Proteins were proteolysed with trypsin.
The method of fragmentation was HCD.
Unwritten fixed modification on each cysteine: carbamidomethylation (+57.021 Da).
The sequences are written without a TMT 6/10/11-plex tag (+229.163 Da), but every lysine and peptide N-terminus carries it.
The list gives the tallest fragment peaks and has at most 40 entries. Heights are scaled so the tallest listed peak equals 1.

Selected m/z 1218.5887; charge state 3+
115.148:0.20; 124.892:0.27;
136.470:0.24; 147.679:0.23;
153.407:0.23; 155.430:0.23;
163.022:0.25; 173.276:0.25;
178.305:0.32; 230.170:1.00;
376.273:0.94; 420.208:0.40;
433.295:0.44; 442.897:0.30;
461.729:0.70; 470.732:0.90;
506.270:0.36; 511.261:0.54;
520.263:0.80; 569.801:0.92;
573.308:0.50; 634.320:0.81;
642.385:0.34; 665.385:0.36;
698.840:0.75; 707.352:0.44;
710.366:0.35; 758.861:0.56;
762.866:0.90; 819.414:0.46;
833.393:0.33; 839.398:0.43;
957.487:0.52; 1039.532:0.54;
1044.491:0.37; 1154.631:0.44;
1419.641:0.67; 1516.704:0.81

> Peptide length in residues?
Number of residues: 28.

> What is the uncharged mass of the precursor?
That works out to 3652.744 Da: (m/z − 1.00728) × 3.

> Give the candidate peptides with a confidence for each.
DIDHETVVEEQIIGENSPPDYSEYMTGK [confident]

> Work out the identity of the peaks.
- y1 +K, 376.273
- y2 +G, 433.295
- y4 +MT, 665.385
- y6 +EY, 957.487
- y10, 1419.641
- y11 +P, 1516.704
- y11++, 758.861
- b3 +DID, 573.308
- b4 +H, 710.366
- b5 +E, 839.398
- b5++, 420.208
- b6++ +T, 470.732
- b7 +V, 1039.532
- b7++, 520.263
- b8++ +V, 569.801
- b9++ +E, 634.320
- b10++ +E, 698.840
- b11++ +Q, 762.866
- b12++ +I, 819.414
- b6-H2O++, 461.729
- b7-H2O++, 511.261
- tag ion, 230.170